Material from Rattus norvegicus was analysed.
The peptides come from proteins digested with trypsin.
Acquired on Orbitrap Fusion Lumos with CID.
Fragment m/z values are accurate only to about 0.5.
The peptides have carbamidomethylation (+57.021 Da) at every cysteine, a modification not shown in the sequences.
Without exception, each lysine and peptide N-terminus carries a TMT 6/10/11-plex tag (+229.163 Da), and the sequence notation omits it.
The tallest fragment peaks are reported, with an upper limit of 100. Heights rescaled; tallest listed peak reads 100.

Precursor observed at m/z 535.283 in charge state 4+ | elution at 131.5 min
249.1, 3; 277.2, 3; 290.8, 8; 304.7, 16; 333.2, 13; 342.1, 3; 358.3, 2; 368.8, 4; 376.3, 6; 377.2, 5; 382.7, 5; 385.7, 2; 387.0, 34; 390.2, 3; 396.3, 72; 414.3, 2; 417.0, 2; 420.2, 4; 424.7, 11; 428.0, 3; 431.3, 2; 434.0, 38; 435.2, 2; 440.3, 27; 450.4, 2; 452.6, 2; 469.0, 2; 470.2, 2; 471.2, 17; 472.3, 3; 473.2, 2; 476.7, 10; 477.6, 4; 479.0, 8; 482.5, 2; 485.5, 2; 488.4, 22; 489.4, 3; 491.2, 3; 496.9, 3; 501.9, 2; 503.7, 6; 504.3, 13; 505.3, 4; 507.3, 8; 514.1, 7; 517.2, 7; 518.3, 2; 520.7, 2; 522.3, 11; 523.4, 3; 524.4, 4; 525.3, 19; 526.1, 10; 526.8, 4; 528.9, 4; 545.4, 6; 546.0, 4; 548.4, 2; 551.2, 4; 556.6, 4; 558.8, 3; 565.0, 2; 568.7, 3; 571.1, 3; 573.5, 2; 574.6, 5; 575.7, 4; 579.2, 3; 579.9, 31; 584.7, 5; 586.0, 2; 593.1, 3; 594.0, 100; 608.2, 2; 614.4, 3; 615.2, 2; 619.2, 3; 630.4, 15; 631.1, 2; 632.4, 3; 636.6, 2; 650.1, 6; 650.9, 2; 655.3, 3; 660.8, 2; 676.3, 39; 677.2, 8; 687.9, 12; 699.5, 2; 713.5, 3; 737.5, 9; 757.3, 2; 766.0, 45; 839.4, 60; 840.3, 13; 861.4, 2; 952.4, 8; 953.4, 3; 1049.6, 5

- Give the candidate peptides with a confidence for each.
  ALGHGVDLGHIYGDSLER (prob. 0.99)

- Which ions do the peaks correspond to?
  304.7 b4(2+); 333.2 b5(2+); 396.3 b2-H2O or b10(3+); 434.0 b11(3+); 440.3 b7(2+); 471.2 b3; 472.3 b3 isotope; 476.7 y8(2+); 504.3 y4; 505.3 y4 isotope; 507.3 b13(3+); 525.3 b9(2+); 594.0 b10(2+); 608.2 b4; 619.2 y5; 630.4 y11(2+); 676.3 y6; 677.2 y6 isotope; 687.9 y12(2+); 737.5 y13(2+); 766.0 y14(2+); 839.4 y7; 840.3 y7 isotope; 952.4 y8; 953.4 y8 isotope; 1049.6 b9